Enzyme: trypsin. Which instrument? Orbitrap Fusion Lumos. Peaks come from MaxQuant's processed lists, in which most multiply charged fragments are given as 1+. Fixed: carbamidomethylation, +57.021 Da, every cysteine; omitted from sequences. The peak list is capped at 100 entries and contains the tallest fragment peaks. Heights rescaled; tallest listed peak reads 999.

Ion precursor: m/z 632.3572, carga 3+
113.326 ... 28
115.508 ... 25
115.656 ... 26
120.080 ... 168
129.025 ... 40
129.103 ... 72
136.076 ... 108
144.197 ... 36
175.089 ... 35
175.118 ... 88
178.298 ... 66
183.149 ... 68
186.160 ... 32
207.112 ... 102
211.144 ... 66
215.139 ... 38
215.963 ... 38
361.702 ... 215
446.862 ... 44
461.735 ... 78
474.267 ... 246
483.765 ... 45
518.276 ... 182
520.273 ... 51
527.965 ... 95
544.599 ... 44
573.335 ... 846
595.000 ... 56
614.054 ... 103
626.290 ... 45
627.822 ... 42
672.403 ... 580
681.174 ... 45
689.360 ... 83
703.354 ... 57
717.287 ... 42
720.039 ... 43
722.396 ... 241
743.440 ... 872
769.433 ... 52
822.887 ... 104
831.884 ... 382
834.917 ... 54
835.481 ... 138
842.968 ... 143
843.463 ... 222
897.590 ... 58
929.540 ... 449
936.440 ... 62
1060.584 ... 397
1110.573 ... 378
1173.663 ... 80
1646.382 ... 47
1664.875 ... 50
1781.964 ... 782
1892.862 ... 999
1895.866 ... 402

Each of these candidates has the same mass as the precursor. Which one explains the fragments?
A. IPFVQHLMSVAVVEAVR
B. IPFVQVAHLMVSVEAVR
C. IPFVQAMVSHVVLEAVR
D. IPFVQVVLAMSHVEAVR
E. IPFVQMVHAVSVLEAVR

Candidate A. Looking at matched b and y ions, we get 16 for A, 7 for B, 7 for C, 7 for D and 6 for E.

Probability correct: 99%
Fragment matches:
175.118  y1
474.267  y4
573.335  y5
672.403  y6
743.440  y7
929.540  y9
1060.584  y10
1173.663  y11
769.433  y14^2
842.968  y15^2
1781.964  y16
211.144  b2
722.396  b6
361.702  b6^2
835.481  b7
483.765  b8^2
518.276  b9-H2O^2
183.149  a2
120.080  imm(F)
843.463  y15^2 isotope